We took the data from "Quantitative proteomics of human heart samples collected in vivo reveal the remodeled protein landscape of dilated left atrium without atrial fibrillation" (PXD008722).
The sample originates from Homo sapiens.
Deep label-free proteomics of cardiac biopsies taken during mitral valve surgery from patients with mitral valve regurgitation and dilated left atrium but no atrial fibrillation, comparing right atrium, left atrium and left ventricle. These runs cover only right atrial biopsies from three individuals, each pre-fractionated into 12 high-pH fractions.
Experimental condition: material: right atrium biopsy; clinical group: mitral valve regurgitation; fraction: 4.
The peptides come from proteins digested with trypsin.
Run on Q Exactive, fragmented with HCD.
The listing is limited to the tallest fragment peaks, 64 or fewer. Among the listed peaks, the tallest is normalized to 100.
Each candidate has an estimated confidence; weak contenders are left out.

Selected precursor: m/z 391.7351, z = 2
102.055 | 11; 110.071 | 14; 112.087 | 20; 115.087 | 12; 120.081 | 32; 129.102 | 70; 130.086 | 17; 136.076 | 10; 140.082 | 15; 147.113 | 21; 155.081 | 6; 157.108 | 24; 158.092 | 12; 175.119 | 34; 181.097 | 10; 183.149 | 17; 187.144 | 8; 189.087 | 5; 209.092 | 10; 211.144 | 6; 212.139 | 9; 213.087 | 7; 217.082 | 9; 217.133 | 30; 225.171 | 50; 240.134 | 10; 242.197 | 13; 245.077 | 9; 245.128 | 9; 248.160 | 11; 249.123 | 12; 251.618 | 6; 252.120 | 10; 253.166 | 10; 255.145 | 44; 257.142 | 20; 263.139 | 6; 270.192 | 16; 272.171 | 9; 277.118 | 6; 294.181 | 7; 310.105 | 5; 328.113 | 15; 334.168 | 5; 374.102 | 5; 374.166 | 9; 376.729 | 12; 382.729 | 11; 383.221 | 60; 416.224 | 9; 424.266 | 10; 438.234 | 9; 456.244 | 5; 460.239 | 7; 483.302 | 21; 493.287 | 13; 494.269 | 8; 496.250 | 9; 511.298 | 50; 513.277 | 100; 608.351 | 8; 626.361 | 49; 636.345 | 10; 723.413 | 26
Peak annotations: 175.119 = y1, 272.171 = y2, 416.224 = y4, 513.277 = y5, 257.142 = y5^2, 626.361 = y6, 270.192 = b2, 424.266 = b4, 511.298 = b5, 608.351 = b6, 157.108 = y1-18, 158.092 = y1-17, 255.145 = y2-17, 496.250 = y5-17, 253.166 = b2-17, 493.287 = b5-18, 494.269 = b5-17, 242.197 = a2, 483.302 = a5, 382.729 = precursor-18^2, 383.221 = precursor-17^2, 155.081 = int PG, 183.149 = int LP-28, 211.144 = int LP, 112.087 = imm. R-17
Best match: RLPGSPR, probability 99%
Calculated mass: 781.4559 Da
Error: -0.3 ppm
Intensity explained: 52%
Backbone bonds with an ion: 6 of 6
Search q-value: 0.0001
Neutral mass: 781.456 Da